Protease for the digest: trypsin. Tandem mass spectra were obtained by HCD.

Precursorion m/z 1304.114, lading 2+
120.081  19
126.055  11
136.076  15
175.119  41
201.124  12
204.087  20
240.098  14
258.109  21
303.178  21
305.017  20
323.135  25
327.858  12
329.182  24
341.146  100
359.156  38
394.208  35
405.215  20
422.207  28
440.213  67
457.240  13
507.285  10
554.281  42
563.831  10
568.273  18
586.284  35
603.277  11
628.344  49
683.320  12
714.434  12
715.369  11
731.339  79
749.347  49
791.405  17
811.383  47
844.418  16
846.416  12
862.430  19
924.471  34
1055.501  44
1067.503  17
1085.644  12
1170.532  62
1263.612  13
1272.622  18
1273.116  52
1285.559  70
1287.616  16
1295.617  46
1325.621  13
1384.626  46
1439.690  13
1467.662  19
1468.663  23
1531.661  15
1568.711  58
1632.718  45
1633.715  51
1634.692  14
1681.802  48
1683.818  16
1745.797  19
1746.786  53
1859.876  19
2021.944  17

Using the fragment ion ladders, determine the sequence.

The uncharged mass of the precursor at m/z 1304.114 (2+) is 2606.213 Da.

Reading the y ions from the C-terminus, with water plus a proton (19.018) as the start:
y1 175.119: +156.101 = R
y2 303.178: +128.059 = Q
y4 554.281: +251.103 = a gap consistent with H + N
y5 683.320: +129.039 = E
y6 811.383: +128.063 = Q
y7 924.471: +113.088 = L/I
y8 1055.501: +131.030 = M
y9 1170.532: +115.031 = D
y10 1285.559: +115.027 = D
y11 1384.626: +99.067 = V
y12 1531.661: +147.035 = M(+15.99)
y13 1632.718: +101.057 = T
y14 1745.797: +113.079 = L/I
y16 2021.944: +276.147 = a gap consistent with L/I + Y
End of the y ladder to MH+: 585.28 = an open gap

Take a proton (1.007) as the start and read the b series from the N-terminus:
b2 258.109: +257.102 = a gap consistent with A + W, or C(+57.02) + P, or E + Q
b3 359.156: +101.047 = T
b5 586.284: +227.128 = a gap consistent with A + R, or L/I + N, or Q + V
b6 749.347: +163.063 = Y
b7 862.430: +113.083 = L/I

Sequence with mass gaps: <257.102>T<227.128>YLLTM[Oxidation]VDDMLQE<251.103>QR. L = Leu or Ile.

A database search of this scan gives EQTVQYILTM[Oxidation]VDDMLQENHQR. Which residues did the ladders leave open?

EQ accounts for the 257.102 gap (calc. 257.101).
VQ accounts for the 227.128 gap (calc. 227.127).
NH accounts for the 251.103 gap (calc. 251.102).
The whole peptide comes to 2606.210 Da, against 2606.213 measured.

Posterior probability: 0.99
Fragment matches:
- 136.076: imm Y
- 175.119: y1
- 201.124: internal TV
- 240.098: b2-H2O
- 258.109: b2
- 303.178: y2
- 329.182: internal QTV
- 341.146: b3-H2O
- 359.156: b3
- 405.215: internal QYI
- 440.213: b4-H2O
- 457.240: internal QTVQ
- 554.281: y4
- 568.273: b5-H2O
- 586.284: b5
- 683.320: y5
- 731.339: b6-H2O
- 749.347: b6
- 811.383: y6
- 844.418: b7-H2O
- 862.430: b7
- 924.471: y7
- 1055.501: y8
- 1170.532: y9
- 1285.559: y10
- 1384.626: y11
- 1467.662: y12-CH4SO
- 1468.663: y12-CH4SO isotope
- 1531.661: y12
- 1568.711: y13-CH4SO
- 1632.718: y13
- 1633.715: y13 isotope
- 1681.802: y14-CH4SO
- 1745.797: y14
- 2021.944: y16